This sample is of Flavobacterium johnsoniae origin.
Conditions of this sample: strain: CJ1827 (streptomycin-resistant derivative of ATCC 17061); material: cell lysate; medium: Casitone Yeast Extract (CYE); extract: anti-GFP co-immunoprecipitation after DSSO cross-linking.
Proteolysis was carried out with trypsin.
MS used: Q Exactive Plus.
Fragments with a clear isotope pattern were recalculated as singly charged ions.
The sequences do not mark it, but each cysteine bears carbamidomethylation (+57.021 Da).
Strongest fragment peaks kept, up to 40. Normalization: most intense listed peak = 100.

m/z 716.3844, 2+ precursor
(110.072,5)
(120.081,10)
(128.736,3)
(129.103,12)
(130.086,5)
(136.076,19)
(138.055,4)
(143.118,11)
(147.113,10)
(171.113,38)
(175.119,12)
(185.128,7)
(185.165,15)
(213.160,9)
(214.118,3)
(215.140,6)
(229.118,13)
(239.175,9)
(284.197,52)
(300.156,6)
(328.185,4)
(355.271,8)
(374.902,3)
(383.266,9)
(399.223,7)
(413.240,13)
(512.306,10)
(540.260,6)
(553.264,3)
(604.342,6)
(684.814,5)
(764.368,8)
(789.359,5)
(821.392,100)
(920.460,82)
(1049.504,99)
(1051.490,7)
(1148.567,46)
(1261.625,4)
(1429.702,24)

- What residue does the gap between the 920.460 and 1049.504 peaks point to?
  The gap is 129.044, which matches glutamate (E), residue mass 129.043.

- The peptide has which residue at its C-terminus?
  Arginine, symbol R.

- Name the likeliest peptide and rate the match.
    VALVEVGCTNTLR, probability 99%

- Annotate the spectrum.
  y1 +R	175.12
y5	604.34
y6 +C	764.37
y7 +G	821.39
y8 +V	920.46
y9 +E	1049.50
y10 +V	1148.57
b2 +VA	171.11
b3 +L	284.20
b4 +V	383.27
b5 +E	512.31
a2	143.12
a4	355.27
int(AL)	185.13
int(LV-CO)	185.17
int(LV)	213.16
int(TL)	215.14
int(VE)	229.12
int(VEV)	328.19
int(ALVE)	413.24

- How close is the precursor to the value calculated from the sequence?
  The theoretical value, m/z 716.3849, yields a relative error of -0.6 ppm.

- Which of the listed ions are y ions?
  y1, y5, y6, y7, y8, y9 and y10.

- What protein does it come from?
  prolyl oligopeptidase (SAMN05444388_102614, A0A1M5JMP6), residues 587 to 599.

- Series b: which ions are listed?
  b2, b3, b4 and b5.